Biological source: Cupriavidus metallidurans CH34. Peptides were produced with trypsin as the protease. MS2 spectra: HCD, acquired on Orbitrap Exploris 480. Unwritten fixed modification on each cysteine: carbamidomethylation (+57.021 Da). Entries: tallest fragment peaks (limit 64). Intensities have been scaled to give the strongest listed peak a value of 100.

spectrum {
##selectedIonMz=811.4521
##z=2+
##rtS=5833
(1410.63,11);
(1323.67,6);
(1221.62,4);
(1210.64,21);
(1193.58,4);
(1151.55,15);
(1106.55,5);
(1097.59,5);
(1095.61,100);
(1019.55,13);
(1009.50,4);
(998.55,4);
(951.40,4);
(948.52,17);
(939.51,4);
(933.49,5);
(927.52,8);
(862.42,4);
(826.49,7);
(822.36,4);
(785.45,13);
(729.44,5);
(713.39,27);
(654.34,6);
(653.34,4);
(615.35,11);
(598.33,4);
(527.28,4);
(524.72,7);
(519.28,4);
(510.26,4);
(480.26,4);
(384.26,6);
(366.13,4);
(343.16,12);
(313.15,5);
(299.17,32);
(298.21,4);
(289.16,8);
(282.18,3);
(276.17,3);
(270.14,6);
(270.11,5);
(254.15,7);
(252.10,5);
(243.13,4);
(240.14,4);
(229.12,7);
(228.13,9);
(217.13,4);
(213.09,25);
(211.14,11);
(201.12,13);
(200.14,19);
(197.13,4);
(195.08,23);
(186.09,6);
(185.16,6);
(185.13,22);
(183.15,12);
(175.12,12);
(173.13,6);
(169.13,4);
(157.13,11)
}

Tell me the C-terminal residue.
It is arginine (R).

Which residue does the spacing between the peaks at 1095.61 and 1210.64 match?
A difference of 115.03 is observed; it matches aspartate (D), residue mass 115.03.

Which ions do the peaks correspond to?
175.12 y1 +R, 289.16 y3 +GG, 713.39 y7, 927.52 y9 +TL, 1095.61 y11 +PA, 1210.64 y12 +D, 185.13 b2 +LA, 299.17 b3 +N, 527.28 b5 +ID, 598.33 y6-18, 157.13 a2, 169.13 internal-PV-28, 183.15 internal-LP-28, 186.09 internal-AN, 197.13 internal-PV, 200.14 internal-NI-28, 201.12 internal-ID-28, 211.14 internal-LP, 213.09 internal-DP, 228.13 internal-NI, 229.12 internal-ID, 270.14 internal-PAT, 343.16 internal-NID

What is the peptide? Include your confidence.
LANIDPATLPVVEGGR
Confidence: very strong

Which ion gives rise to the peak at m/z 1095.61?
For m/z 1095.61, the assignment is y11: the last 11 residues (PATLPVVEGGR), charge 1+.

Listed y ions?
y1, y3, y7, y9, y11 and y12.